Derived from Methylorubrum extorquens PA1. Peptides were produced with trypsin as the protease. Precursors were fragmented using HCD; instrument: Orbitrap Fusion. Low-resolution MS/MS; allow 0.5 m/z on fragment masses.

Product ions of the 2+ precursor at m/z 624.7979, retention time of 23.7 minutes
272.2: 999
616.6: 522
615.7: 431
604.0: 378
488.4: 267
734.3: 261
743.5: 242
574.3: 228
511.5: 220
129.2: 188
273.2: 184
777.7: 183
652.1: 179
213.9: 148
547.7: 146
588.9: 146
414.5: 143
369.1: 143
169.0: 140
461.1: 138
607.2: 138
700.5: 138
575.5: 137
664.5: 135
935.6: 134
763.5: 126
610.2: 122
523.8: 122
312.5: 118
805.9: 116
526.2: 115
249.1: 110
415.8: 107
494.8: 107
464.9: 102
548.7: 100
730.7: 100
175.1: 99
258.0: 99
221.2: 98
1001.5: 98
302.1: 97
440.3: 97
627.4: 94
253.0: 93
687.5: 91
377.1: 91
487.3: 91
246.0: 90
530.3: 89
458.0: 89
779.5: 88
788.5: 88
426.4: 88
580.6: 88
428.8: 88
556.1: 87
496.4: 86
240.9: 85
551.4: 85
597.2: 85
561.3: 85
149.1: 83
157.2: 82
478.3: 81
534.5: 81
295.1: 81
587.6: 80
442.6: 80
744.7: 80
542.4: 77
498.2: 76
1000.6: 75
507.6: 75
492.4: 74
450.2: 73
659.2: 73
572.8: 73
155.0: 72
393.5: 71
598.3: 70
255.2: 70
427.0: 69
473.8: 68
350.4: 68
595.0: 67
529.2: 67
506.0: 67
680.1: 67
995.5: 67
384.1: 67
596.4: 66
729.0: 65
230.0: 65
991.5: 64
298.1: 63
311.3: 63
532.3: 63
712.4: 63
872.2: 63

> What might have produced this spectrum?
TM[Oxidation]QEGVVTDPR
Posterior probability: 99%

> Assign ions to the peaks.
157.2 (y1-H2O) | 175.1 (y1) | 221.2 (a2) | 249.1 (b2) | 255.2 (y2-NH3) | 272.2 (y2) | 377.1 (b3) | 478.3 (a4) | 488.4 (y4) | 615.7 (parent-H2O++) | 616.6 (parent-NH3++) | 743.5 (y7) | 1000.6 (y9)

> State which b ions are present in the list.
b2 and b3.